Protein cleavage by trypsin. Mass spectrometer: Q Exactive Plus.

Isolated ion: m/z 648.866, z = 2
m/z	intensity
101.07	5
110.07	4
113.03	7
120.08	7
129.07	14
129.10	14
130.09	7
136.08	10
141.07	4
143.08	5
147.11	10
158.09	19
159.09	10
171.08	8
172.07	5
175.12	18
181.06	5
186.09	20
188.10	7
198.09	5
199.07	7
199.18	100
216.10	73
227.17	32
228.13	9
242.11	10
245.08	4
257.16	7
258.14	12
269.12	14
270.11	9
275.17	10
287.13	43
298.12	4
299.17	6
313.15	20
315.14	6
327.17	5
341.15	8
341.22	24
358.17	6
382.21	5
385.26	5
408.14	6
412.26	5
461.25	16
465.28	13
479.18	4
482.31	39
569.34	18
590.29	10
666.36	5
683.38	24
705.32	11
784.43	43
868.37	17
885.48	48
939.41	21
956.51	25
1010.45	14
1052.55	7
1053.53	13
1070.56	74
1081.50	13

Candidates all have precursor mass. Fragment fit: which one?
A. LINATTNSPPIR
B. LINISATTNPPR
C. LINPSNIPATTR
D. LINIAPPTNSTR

Final answer: A, LINATTNSPPIR.

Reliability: high, 99%
Peak assignments:
158.09 y1-NH3+
175.12 y1+
186.09 internal NA
188.10 internal TN-CO
198.09 internal TN-H2O
199.18 a2+
216.10 internal TN
227.17 b2+
228.13 internal IN
269.12 internal NAT-H2O
287.13 internal NAT
299.17 internal INA
341.22 b3+
385.26 y3+
412.26 b4+
465.28 y4-NH3+
482.31 y4+
569.34 y5+
666.36 y6-NH3+
683.38 y6+
784.43 y7+
885.48 y8+
956.51 y9+
1052.55 y10-H2O+
1053.53 y10-NH3+
1070.56 y10+